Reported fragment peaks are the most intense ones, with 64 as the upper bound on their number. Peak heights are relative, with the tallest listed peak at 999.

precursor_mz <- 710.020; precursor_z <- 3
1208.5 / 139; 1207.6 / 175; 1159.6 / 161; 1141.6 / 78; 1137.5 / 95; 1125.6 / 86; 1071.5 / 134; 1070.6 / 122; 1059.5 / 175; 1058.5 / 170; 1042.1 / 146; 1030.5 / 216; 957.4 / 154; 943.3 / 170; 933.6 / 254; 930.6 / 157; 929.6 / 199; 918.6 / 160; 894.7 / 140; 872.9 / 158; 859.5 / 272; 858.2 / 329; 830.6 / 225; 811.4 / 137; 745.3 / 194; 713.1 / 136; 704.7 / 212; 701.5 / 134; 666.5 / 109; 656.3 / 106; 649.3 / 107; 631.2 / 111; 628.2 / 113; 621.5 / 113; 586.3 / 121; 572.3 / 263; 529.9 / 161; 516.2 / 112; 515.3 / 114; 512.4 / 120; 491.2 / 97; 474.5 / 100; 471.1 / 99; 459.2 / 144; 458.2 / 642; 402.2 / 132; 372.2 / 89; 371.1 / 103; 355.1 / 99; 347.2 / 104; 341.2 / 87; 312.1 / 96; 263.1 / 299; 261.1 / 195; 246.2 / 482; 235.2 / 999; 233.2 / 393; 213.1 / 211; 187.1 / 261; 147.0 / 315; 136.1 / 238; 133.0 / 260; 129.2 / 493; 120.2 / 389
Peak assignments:
y1 147.0
y2 246.2
y4 458.2
y7 745.3
y8 858.2
y9 957.4
y10 1070.6
y11 1207.6
y16++ 933.6
b2 263.1
b8 1058.5
b9++ 586.3
y1-H2O 129.2
a2 235.2
b8++ or y14-H2O+++ 529.9
imm(F) 120.2
y4 isotope 459.2
y11 isotope 1208.5
Possible sequences:
1) DFFNLFHHIVLGDDPDVK, probability 99%
Share of listed intensity explained: 44% | Cleavages seen: 9 of 17 | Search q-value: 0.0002 | Neutral mass: 2127.038 Da | Order taken from the database: D1-F2, F3-H7, G12-D14, P15-D16

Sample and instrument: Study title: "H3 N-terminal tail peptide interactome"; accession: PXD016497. The sample derives from Xenopus laevis. The sample: material: egg extract; extract: biotinylated H3.3 N-terminal tail peptide pull-down, streptavidin beads. Digestion protease: trypsin. Fragmentation: HCD; instrument: Orbitrap Fusion. Low-resolution MS/MS; allow 0.5 m/z on fragment masses.